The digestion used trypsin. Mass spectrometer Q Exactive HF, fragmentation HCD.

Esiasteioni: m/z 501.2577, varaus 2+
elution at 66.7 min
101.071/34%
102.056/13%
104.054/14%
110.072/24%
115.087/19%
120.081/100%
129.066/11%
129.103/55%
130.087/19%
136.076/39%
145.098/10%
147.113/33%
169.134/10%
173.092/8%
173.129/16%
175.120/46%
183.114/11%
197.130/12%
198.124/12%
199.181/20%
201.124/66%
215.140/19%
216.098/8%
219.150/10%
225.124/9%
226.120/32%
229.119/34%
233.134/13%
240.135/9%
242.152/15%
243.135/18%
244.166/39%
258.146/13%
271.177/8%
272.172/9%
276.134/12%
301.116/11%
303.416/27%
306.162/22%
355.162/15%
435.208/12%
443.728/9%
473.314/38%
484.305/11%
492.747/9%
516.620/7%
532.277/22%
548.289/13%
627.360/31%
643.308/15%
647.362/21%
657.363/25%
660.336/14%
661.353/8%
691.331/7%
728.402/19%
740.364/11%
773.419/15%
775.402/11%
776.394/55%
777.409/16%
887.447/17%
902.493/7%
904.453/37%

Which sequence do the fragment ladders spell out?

Since the precursor at m/z 501.2577 has charge 2+, its neutral mass is 1000.501 Da.

y series, C-terminal residue first, counted from water plus a proton (19.018):
y1 175.120: +156.102 = R
y2 306.162: +131.042 = M
y3 435.208: +129.046 = E
y4 548.289: +113.081 = L/I
y5 647.362: +99.073 = V
y6 776.394: +129.032 = E
y7 904.453: +128.059 = Q
End of the y ladder to MH+: 97.06 = P

Starting from a proton (1.007), the b series reads from the N-terminus:
b2 226.120: +225.113 = a gap consistent with P + Q
b3 355.162: +129.042 = E

The peptide in the match is PQEVLEMR, at 1000.501 Da by calculation. The masses do not tell L from I, so that choice is not read from the ladders.

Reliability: very high, 99%
Matched peaks: 101.071 [immonium Q], 102.056 [immonium E], 104.054 [immonium M], 175.120 [y1], 198.124 [a2], 226.120 [b2], 306.162 [y2], 355.162 [b3], 435.208 [y3], 443.728 [y7-18^2], 492.747 [precursor-17^2], 548.289 [y4], 647.362 [y5], 776.394 [y6], 887.447 [y7-17], 904.453 [y7]